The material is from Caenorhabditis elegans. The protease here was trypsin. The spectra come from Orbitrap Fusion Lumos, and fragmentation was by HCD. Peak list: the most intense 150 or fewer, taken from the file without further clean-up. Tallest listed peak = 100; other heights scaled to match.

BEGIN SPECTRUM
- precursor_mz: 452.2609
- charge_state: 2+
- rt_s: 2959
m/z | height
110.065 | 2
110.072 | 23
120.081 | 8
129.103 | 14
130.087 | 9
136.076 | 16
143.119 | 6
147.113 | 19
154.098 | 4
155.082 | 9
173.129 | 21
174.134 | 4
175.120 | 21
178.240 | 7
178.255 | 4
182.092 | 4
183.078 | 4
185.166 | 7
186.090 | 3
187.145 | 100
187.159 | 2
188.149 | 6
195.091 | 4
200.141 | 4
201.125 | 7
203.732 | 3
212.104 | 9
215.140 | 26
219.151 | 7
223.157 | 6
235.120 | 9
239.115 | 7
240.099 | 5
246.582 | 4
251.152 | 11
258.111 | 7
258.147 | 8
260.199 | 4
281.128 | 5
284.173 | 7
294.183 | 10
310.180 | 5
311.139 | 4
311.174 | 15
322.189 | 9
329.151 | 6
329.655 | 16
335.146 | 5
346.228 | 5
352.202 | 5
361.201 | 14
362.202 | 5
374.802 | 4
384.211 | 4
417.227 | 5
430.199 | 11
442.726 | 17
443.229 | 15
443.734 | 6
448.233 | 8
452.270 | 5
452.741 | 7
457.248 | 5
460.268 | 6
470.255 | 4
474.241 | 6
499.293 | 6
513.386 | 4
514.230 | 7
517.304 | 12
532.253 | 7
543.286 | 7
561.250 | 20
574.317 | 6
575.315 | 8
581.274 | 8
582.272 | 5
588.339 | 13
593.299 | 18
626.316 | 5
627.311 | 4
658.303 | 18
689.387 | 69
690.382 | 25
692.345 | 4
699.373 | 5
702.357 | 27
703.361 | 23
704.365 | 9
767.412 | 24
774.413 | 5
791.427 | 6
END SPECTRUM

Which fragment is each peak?
147.113 [y1], 260.199 [y2], 517.304 [y4], 588.339 [y5], 689.387 [y6], 215.140 [b2], 129.103 [y1-H2O], 130.087 [y1-NH3], 499.293 [y4-H2O], 626.316 [b6-H2O], 187.145 [a2], 430.199 [internal TAEQ], 188.149 [a2 iso1]

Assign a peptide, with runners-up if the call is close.
TLTAEQIK
Reliability: high, 98%

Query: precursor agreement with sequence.
Theoretical m/z 452.2609; mass error -0.1 ppm.

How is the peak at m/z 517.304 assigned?
The ion observed at m/z 517.304 is y4. It represents the last 4 residues (EQIK), charge 1+.

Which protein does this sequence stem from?
PABS domain-containing protein (spds-1, B4E3X6), residues 332 to 339.